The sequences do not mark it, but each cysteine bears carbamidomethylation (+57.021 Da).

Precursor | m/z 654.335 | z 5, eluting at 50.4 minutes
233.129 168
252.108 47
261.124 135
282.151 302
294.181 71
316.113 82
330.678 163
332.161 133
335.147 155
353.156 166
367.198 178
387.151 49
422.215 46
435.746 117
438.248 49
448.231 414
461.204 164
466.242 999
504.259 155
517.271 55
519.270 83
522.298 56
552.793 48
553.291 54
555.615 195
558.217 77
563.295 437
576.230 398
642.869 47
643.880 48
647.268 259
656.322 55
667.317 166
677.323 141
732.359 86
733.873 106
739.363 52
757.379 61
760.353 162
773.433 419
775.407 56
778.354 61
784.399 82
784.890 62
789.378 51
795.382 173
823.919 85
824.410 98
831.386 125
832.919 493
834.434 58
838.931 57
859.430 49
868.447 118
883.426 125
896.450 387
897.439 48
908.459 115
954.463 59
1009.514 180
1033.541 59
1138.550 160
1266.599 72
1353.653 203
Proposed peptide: [Carbamyl]-AHTLPPLPYAEDALAPTISQETIQYHYGK
Estimated probability: 0.90
PTMs: carbamylation on the N-terminus
Calculated monoisotopic mass: 3266.6248 Da
Share of listed intensity explained: 81%
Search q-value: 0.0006
Order not fixed by the main ion series: A1-H2, E11-L14, Y27-K29
Peaks accounted for: 466.242 -> b4, 832.919 -> y14++, 563.295 -> b5, 773.433 -> b7, 448.231 -> b4-H2O, 576.230 -> internal PYAED, 282.151 -> b5++, 647.268 -> internal PYAEDA, 1353.653 -> y11, 555.615 -> y14+++, 1009.514 -> y8, 367.198 -> y3, 795.382 -> y6, 233.129 -> internal PY-CO, 667.317 -> y5, 353.156 -> b3, 461.204 -> internal PYAE, 330.678 -> b6++, 1138.550 -> y9, 335.147 -> b3-H2O, 504.259 -> y4, 677.323 -> y11++, 261.124 -> internal PY, 332.161 -> internal PYA, 868.447 -> y15++, 435.746 -> b8++, 908.459 -> y7, 733.873 -> y12++, 824.410 -> y14-NH3++, 823.919 -> y14-H2O++, 784.399 -> y13++, 316.113 -> internal AED, 1266.599 -> y10, 778.354 -> y6-NH3, 1033.541 -> b9, 517.271 -> b9++, 656.322 -> internal PTISQE, 553.291 -> b10++ 13C, 859.430 -> y15-H2O++, 438.248 -> a4, 387.151 -> internal AEDA, 552.793 -> b10++, 252.108 -> b2

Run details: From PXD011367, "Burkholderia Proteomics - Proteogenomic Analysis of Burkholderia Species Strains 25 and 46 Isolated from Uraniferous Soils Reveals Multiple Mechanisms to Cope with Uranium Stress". The sample material stems from Burkholderia sp. H5.7(2011). Conditions of this sample: strain: SRS-46; genome: SAMN08567954; material: cells; treatment: uranyl nitrate; dose: 1000 µM uranium; time: 1 day; medium: 4 M medium with 0.04% yeast extract. Proteins were digested with trypsin. MS/MS acquired on Q Exactive.